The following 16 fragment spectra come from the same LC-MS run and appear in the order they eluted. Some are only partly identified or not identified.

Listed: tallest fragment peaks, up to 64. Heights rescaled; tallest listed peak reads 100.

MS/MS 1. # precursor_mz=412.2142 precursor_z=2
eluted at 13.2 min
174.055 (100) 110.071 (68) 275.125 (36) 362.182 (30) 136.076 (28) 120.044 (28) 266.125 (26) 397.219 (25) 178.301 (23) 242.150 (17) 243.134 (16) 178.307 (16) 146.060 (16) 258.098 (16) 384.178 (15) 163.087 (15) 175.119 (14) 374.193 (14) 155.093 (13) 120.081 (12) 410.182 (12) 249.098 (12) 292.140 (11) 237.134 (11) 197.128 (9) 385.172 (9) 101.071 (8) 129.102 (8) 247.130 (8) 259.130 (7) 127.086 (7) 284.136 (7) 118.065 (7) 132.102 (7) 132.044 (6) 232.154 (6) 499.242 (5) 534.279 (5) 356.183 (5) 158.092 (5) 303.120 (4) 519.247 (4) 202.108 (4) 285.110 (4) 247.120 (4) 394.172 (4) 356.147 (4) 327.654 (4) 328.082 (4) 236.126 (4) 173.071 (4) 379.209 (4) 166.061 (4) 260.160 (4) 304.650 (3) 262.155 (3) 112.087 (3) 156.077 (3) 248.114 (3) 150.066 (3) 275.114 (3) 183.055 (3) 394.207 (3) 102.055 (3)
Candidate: no confident match

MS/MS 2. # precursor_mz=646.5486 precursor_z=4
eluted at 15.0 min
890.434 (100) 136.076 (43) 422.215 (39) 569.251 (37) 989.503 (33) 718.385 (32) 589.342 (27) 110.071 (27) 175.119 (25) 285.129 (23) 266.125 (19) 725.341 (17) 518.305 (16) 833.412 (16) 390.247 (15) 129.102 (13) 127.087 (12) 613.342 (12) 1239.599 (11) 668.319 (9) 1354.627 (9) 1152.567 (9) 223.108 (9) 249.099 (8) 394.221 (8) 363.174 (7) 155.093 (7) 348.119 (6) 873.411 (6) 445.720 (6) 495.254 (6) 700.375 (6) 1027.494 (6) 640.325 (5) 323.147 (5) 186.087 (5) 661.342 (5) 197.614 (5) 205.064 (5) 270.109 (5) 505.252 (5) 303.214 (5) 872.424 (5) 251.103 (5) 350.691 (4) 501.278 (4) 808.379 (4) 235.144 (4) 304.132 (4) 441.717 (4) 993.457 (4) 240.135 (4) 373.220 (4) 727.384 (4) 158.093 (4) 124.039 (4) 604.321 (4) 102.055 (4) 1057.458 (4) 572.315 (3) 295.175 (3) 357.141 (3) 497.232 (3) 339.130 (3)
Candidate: no reliable match

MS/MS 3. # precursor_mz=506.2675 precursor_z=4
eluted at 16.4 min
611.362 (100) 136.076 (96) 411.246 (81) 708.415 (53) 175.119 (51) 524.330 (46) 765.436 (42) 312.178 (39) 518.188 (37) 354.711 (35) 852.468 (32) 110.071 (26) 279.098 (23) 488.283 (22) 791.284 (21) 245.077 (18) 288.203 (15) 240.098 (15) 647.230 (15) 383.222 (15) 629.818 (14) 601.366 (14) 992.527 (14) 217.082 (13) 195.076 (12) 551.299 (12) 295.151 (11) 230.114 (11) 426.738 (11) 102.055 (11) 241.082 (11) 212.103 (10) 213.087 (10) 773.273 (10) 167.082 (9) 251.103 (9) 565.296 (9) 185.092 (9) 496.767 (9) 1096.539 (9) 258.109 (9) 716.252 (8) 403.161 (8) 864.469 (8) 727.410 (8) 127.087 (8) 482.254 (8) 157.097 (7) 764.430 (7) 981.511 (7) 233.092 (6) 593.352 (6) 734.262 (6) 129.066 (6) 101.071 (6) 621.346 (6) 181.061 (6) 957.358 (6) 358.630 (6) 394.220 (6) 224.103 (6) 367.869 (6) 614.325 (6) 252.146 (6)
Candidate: SRPVSSLHQHEYLAELR
How sure: 0.99
Molecular formula: C88H140N28O27
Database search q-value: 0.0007
Ion assignments:
imm. Q: 101.071
imm. E: 102.055
imm. H: 110.071
imm. Y: 136.076
y1: 175.119
y2: 288.203
y4: 488.283
b9^2+: 496.767
b10^2+: 565.296
y5: 601.366
b6: 614.325
b11^2+: 629.818
b7: 727.410
y6: 764.430
b8: 864.469
b9: 992.527
Looks chimeric with: QEYDESGPSIVHR [z=3] - b2 258.109, y2 312.178, y3 411.246, y4 524.330, y5 611.362, y6 708.415, y7 765.436, y8 852.468, y9 981.511, y10 1096.539

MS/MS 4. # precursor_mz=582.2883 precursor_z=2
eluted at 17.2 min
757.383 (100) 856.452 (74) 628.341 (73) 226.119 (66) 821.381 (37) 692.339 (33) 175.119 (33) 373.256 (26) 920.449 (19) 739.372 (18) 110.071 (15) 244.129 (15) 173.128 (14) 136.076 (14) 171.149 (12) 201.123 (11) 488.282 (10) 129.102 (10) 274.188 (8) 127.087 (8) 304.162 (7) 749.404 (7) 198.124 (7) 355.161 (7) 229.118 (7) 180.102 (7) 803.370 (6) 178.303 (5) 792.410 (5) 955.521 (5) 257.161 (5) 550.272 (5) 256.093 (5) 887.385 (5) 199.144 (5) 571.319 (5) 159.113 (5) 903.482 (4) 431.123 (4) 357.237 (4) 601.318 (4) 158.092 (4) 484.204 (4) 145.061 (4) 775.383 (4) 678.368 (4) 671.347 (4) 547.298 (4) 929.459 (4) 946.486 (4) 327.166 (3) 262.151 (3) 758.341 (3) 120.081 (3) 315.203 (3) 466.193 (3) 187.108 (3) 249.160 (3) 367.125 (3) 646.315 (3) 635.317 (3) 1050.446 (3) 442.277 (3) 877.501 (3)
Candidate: unidentified

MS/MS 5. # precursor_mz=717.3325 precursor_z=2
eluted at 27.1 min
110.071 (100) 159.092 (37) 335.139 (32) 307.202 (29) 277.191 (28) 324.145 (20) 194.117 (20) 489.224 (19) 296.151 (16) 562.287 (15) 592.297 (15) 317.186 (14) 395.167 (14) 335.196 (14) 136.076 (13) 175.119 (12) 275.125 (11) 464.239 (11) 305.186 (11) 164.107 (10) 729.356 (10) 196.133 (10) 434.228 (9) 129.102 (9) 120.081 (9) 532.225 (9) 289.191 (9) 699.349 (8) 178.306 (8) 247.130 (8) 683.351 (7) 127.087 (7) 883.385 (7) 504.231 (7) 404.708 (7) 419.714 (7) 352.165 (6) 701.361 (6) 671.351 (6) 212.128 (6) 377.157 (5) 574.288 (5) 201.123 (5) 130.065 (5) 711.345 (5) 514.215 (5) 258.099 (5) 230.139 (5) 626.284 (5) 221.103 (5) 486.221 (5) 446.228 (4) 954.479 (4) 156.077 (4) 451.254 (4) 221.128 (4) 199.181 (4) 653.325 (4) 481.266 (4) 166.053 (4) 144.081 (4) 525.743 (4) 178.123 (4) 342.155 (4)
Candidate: unidentified

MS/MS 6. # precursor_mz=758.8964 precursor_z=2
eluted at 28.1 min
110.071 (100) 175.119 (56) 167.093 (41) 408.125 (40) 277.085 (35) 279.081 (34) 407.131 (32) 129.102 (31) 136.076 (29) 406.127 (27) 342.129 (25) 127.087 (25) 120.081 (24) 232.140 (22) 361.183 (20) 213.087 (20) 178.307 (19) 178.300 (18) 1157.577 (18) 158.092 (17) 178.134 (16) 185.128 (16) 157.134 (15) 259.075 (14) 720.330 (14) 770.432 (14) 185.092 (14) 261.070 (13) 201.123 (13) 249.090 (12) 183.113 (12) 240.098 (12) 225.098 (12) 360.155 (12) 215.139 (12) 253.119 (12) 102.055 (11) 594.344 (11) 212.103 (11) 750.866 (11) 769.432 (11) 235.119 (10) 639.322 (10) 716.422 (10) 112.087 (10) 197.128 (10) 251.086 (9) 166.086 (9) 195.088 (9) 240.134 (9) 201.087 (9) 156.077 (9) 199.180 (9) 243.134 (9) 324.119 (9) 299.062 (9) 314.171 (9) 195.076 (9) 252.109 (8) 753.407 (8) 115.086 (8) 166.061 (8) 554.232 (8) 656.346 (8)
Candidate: no reliable match

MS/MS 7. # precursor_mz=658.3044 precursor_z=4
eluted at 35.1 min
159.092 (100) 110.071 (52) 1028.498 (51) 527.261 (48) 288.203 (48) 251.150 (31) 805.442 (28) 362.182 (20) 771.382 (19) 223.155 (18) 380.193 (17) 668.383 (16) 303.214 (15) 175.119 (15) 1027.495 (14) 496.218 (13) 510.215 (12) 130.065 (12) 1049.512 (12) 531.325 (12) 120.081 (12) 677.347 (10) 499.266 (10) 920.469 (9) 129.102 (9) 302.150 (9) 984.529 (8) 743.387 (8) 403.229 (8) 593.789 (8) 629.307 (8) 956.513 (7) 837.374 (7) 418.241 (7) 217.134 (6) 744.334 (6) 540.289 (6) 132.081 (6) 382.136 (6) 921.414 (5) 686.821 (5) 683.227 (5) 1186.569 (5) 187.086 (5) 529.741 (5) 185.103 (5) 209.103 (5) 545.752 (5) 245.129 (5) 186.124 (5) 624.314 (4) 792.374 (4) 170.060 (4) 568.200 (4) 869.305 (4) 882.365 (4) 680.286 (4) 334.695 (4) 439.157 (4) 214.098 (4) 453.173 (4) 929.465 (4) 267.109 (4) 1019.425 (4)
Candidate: not identified

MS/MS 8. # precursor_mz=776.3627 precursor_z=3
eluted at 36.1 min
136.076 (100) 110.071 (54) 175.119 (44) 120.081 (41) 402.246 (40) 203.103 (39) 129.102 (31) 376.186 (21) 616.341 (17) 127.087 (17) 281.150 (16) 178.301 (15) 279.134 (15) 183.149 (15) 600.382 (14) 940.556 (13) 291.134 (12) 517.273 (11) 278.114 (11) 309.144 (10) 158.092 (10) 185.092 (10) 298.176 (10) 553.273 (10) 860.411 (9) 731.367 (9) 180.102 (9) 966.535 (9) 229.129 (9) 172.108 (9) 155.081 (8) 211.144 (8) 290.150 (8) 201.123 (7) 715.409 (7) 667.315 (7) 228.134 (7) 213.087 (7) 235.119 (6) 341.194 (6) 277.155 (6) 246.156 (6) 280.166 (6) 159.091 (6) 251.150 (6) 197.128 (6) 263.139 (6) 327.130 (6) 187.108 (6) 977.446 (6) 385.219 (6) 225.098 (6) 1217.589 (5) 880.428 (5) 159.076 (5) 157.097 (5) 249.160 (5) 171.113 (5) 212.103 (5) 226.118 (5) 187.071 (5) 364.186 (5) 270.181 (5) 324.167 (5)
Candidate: none found

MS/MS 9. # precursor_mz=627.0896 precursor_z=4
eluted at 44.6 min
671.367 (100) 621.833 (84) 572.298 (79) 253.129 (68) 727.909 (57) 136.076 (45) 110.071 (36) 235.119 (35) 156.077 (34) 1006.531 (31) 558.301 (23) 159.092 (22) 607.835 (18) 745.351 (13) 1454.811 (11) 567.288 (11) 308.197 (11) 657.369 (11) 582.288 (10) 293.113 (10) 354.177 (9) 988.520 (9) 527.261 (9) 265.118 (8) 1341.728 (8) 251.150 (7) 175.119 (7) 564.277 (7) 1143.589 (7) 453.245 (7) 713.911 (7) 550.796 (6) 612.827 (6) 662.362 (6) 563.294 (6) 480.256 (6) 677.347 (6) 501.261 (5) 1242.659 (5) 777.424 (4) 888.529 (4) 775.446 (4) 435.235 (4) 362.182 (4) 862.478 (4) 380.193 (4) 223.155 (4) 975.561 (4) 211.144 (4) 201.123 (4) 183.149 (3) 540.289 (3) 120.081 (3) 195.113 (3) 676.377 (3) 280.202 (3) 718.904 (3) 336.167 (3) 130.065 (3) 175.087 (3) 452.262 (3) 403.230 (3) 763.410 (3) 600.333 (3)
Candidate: none found

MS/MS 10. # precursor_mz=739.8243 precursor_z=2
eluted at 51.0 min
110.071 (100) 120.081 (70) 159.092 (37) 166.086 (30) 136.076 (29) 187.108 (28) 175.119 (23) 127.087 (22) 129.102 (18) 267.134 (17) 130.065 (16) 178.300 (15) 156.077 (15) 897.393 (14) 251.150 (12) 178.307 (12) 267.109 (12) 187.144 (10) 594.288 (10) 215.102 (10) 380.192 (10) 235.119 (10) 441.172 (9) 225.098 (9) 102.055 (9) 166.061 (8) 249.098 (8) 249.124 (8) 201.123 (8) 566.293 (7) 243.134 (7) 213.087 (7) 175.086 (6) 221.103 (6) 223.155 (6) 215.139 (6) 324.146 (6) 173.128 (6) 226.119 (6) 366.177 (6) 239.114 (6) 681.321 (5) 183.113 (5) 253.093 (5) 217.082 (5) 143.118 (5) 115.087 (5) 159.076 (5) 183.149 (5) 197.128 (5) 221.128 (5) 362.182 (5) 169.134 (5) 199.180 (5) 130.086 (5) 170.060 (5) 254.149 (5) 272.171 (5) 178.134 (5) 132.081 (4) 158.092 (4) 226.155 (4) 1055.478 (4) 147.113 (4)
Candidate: no peptide assigned

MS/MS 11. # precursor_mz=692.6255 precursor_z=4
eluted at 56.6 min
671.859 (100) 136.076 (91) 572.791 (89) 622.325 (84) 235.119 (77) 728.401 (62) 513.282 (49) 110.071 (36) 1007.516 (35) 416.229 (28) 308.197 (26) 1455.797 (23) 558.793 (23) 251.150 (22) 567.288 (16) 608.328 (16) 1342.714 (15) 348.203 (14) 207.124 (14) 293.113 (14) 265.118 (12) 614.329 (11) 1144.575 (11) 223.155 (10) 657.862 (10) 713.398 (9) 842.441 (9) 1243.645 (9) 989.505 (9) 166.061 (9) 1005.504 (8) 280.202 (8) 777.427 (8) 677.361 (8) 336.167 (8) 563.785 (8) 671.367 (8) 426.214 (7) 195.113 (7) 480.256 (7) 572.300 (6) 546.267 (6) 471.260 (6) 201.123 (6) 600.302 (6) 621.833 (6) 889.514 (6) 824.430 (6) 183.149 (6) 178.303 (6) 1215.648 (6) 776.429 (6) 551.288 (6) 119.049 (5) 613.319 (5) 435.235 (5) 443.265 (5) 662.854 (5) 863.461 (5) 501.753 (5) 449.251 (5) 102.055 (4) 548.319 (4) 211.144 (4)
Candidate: unassigned

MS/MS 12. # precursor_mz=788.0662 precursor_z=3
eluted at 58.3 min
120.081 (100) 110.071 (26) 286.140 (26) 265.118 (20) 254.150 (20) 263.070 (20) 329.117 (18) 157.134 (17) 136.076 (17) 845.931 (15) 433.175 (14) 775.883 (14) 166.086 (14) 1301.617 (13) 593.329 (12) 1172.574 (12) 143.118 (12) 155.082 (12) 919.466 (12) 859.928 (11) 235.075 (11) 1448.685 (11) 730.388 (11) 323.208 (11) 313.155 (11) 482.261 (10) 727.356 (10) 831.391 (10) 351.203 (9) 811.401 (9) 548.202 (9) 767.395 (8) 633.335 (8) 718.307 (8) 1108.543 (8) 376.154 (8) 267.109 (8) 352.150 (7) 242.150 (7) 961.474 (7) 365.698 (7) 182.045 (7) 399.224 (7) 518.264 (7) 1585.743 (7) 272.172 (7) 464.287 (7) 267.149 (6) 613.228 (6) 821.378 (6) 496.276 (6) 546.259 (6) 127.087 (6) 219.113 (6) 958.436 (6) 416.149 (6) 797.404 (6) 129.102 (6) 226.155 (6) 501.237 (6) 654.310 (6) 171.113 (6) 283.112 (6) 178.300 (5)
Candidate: unknown

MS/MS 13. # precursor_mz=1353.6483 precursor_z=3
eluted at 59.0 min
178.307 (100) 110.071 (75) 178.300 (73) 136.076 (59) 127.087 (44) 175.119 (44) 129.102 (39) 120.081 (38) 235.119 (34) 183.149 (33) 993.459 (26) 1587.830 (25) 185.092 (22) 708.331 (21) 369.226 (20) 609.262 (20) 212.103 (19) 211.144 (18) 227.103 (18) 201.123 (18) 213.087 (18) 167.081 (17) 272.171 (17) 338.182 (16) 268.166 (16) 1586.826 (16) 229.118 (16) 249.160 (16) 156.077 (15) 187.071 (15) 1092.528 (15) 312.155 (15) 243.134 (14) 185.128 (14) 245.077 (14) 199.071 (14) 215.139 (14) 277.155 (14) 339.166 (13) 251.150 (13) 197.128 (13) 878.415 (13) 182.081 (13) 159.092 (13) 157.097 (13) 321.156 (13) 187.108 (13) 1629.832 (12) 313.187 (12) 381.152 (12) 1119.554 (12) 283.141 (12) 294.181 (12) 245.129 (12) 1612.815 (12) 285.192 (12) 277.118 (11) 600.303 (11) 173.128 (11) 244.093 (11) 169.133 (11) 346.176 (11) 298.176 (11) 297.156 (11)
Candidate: no confident match

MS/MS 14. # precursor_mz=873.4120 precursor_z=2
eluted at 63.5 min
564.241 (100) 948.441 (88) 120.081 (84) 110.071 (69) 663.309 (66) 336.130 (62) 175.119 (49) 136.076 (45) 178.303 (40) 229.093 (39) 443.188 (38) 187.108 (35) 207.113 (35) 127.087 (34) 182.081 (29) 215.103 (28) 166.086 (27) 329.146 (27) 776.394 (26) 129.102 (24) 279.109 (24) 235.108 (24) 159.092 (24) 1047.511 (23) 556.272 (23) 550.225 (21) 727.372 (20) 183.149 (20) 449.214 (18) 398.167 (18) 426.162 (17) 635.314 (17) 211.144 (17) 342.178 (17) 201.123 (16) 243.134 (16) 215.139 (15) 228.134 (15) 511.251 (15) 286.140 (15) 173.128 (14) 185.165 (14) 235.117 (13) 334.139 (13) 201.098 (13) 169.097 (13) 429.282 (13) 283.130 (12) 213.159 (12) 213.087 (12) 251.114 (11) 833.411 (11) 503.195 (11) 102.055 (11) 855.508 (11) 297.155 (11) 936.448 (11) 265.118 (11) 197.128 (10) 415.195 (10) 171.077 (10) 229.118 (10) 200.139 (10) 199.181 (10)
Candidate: no confident match

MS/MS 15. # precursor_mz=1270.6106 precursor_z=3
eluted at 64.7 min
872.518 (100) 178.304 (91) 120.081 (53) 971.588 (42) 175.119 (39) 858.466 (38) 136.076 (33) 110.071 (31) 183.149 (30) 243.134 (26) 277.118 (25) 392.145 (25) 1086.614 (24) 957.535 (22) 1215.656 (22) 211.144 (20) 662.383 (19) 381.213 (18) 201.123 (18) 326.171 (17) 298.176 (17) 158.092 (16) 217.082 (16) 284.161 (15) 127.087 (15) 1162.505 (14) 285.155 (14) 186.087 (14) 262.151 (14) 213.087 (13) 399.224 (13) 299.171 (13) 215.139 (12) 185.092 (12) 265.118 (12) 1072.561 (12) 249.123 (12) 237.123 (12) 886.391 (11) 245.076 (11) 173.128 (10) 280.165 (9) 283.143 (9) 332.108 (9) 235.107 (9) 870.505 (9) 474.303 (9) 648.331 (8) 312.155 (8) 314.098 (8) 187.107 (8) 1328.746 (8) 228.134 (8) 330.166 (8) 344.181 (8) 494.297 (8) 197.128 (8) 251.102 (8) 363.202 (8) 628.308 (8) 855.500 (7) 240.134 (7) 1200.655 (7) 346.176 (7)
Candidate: LETYFEDFEYSLINAVDDTTDIEDVPISTIVSR
How sure: 0.90
Molecular formula: C170H257N37O62
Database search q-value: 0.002
Ion assignments:
imm. F: 120.081
imm. Y: 136.076
y1-NH3: 158.092
y1: 175.119
a2: 215.139
b2: 243.134
y2: 262.151
internal PIS-H2O: 280.165
internal NAV: 285.155
internal PIS: 298.176
internal INA: 299.171
internal DVP: 312.155
internal DDT-H2O: 314.098
b3-H2O: 326.171
internal TDI: 330.166
internal DDT: 332.108
b3: 344.181
internal FED: 392.145
internal PIST: 399.224
y4: 474.303
y6: 662.383
y8-NH3: 855.500
y8: 872.518
y9: 971.588
y10: 1086.614
y11: 1215.656
y12: 1328.746

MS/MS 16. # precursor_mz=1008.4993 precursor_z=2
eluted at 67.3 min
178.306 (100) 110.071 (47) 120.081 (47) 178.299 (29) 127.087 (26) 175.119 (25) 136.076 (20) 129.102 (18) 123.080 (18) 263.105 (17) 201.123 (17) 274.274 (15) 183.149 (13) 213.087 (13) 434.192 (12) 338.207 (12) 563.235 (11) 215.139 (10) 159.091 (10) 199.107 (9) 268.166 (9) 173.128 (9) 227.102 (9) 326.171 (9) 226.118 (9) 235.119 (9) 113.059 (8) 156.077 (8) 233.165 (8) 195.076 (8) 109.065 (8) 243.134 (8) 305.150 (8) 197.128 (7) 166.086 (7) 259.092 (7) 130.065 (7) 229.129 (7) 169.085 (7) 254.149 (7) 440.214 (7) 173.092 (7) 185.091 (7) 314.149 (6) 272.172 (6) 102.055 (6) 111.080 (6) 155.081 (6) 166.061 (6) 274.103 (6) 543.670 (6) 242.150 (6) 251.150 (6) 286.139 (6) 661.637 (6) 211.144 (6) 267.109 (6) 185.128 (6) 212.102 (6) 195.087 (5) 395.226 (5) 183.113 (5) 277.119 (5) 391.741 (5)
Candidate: no confident match

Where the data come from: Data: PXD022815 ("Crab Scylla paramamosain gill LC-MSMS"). The sample derives from Scylla paramamosain. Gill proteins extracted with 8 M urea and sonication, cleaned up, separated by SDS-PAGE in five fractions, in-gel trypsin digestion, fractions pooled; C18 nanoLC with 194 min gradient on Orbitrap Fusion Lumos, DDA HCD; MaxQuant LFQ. The peptides result from digestion with trypsin. Acquisition details: instrument Orbitrap Fusion Lumos, fragmentation HCD.